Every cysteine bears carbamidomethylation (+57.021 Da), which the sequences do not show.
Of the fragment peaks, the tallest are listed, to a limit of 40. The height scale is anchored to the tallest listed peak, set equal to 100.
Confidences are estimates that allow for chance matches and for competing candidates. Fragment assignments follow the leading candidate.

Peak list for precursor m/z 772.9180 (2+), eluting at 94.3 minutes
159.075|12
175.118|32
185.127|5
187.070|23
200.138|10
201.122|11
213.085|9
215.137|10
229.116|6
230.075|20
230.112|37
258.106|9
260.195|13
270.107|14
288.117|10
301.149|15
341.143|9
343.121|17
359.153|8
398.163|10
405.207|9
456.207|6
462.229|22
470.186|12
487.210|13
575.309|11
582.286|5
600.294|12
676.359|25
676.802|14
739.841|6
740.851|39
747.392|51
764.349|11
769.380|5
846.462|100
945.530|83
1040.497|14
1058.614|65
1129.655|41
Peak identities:
175.12 → y1 +R
405.21 → y3 +TE
462.23 → y4 +G
575.31 → y5 +L
676.36 → y6 +T
747.39 → y7 +A
846.46 → y8 +V
945.53 → y9 +V
1058.61 → y10 +L
1129.66 → y11 +A
187.07 → b2 +GE
288.12 → b3 +T
487.21 → b5 +QA
600.29 → b6 +L
270.11 → b3-18
398.16 → b4-18
470.19 → b5-17
582.29 → b6-18
159.08 → a2
185.13 → int. AL
215.14 → int. TL
230.11 → int. TQ
301.15 → int. TQA
341.14 → int. ETQ-18
359.15 → int. ETQ
Sequences that fit:
* GETQALVVATLGTER | almost certain
Modifications: none | Chemical formula: C65H113N19O24 | Matched intensity: 77% | Cleavages seen: 12 of 14 | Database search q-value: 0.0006 | Measured neutral mass: 1543.821 Da

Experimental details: Digestion enzyme: trypsin. These spectra were measured on Q Exactive.